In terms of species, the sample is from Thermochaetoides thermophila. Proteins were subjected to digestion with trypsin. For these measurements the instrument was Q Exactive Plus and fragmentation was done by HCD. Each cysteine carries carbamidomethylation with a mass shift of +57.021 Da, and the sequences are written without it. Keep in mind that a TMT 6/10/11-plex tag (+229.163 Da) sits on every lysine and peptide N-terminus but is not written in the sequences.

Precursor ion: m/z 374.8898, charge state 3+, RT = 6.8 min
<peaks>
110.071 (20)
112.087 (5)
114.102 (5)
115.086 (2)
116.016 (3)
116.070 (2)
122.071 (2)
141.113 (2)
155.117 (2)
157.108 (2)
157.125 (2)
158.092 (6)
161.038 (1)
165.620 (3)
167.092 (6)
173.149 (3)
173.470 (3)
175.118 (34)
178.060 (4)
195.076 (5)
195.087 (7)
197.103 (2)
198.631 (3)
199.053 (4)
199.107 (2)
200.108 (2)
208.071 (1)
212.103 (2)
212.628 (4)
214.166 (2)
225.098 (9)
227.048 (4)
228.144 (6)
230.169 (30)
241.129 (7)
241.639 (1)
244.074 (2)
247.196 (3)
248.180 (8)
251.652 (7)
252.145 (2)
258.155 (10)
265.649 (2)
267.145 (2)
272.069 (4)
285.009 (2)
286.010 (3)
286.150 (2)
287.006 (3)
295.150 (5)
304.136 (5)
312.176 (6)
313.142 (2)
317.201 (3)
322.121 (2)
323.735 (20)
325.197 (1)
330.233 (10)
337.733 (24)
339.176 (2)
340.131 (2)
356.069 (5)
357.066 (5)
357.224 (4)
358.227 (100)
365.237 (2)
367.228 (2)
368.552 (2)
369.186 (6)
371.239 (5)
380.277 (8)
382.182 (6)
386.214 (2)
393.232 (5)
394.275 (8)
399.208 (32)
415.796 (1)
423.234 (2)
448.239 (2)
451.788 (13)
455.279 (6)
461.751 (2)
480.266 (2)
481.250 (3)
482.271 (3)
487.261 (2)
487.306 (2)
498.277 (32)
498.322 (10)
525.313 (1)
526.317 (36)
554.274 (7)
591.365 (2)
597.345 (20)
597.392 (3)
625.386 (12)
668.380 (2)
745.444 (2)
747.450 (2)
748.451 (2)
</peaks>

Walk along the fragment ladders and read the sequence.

In neutral form, the 3+ precursor at m/z 374.8898 has a mass of 1121.648 Da.

y series, C-terminal end first, starting from the mass of water plus a proton (19.018):
y1 175.118: +156.100 = R
y2 312.176: +137.058 = H
y3 399.208: +87.032 = S
y4 498.277: +99.069 = V
y5 597.345: +99.068 = V
y6 668.380: +71.035 = A
Last y ion to whole peptide (MH+): 454.27 = tentatively P + Q, after taking off the terminal +229.16, order unknown

b fragments, read from the N-terminus, starting with one proton (1.007):
b1 358.227: +357.220 = Q with the terminal +229.16
b2 455.279: +97.052 = P
b3 526.317: +71.038 = A
b4 625.386: +99.069 = V

The peptide matched here is QPAVVSHR; its mass is calculated as 1121.651 Da.

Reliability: 99%
Assigned peaks:
110.071	immonium H
112.087	immonium R-NH3
157.108	y(1)-H2O
158.092	y(1)-NH3
175.118	y(1)
197.103	int SH-CO
200.108	y(3)++
225.098	int SH
230.169	intact tag
241.129	y(4)-NH3++
295.150	y(2)-NH3
312.176	y(2)
330.233	a(1)
358.227	b(1)
382.182	y(3)-NH3
399.208	y(3)
423.234	int VVSH
455.279	b(2)
480.266	y(4)-H2O
481.250	y(4)-NH3
498.277	y(4)
498.322	a(3)
526.317	b(3)
597.345	y(5)
597.392	a(4)
625.386	b(4)
668.380	y(6)